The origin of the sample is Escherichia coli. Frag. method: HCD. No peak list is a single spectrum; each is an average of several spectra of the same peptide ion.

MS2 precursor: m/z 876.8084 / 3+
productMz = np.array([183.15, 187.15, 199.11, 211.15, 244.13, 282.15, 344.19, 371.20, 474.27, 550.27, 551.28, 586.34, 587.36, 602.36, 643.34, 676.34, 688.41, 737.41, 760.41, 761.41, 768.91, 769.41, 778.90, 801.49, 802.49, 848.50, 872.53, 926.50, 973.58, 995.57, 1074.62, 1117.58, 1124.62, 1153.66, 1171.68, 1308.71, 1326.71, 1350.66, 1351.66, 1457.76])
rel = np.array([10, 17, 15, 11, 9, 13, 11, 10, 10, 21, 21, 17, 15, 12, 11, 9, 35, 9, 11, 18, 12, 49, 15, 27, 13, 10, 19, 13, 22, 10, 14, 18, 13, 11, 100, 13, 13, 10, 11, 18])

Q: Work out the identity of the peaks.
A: y4 at 474.27; y5 at 587.36; y6 at 688.41; y7 at 801.49; y8 at 872.53; y9 at 973.58; y10 at 1074.62; y11 at 1171.68; y11²⁺ at 586.34; b8 at 848.50; b9 at 995.57; b10 at 1124.62; b12 at 1326.71; b13 at 1457.76; y11-H2O at 1153.66; y12-NH3²⁺ at 643.34; b2-NH3 at 211.15; b12-H2O at 1308.71; b14-H2O²⁺ at 768.91; b14-NH3²⁺ at 769.41; internal-PT at 199.11; internal-PTTA at 371.20; y7 13C at 802.49

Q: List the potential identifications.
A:
1) KVVFFGLGFETTMPTTAITLQQAK (confidence 0.99)